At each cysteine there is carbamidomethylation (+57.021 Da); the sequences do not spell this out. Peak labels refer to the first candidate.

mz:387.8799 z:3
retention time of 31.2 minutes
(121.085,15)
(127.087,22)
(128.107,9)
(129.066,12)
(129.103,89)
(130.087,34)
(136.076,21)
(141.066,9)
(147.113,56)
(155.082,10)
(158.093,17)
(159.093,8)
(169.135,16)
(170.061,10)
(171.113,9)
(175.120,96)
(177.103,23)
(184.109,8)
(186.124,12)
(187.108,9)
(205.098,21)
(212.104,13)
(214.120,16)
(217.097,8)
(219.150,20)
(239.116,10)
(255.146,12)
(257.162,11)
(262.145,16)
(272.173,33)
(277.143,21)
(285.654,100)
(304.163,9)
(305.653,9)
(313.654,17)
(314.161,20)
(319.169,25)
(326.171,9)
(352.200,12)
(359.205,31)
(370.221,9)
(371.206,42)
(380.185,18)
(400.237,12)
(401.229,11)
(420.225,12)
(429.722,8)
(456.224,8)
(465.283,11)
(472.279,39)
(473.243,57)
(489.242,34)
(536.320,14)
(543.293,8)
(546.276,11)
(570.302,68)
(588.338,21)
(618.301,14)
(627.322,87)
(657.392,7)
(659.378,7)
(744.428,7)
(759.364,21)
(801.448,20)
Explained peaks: [(147.113, "y1+ +K"), (262.145, "y2+ +D"), (472.279, "y4+ +PI"), (657.392, "y6+ +GK"), (744.428, "y7+ +S"), (801.448, "y8+ +G"), (401.229, "y8++"), (129.103, "y1-H2O+"), (130.087, "y1-NH3+"), (219.150, "a2+")]
Rank 1: VFNGSGKPIDK (90%)
Modified residues: none; Formula: C52H84N14O16; Monoisotopic mass: 1160.6190 Da; Mass error: -0.9 ppm; Share of listed intensity explained: 21%; Bond coverage: 6 of 10; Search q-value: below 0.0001

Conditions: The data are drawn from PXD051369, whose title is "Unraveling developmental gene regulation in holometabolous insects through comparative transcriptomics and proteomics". The sample material stems from Bombyx mori. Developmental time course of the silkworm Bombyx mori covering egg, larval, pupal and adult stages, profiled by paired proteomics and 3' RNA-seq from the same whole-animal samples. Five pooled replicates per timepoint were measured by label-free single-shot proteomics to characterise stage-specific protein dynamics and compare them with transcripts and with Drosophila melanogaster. Recorded for this sample: material: whole animal; time: pupa, day 3 post-pupation; stage: pupa. Protease used: trypsin. Instrument = Orbitrap Exploris 480; fragmentation = HCD.